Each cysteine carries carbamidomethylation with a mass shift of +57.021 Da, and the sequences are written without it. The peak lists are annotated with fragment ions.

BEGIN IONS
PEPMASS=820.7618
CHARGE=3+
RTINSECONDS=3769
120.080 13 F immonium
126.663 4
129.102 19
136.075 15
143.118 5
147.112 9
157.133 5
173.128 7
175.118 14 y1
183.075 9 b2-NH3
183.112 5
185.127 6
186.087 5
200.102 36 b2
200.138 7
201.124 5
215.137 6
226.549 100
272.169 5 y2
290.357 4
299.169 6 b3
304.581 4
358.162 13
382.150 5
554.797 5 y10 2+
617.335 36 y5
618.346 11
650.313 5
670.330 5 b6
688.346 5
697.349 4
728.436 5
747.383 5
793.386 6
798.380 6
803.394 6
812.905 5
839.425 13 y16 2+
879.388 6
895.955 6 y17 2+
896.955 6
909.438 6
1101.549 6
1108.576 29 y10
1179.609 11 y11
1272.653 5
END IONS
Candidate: AQVEEIIGQGQQAPSGHIPFTPR, 0.90
Mods: none
Formula: C108H170N32O34
Precursor error: +3.2 ppm
Measured neutral mass: 2459.264 Da
Order not fixed by the main ion series: A1-Q2, E4-I6, G8-Q12, P14-I18, P19-T21

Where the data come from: Sample details: material: tomb wall material. The digesting enzyme was trypsin. MS instrument: Orbitrap Exploris 480.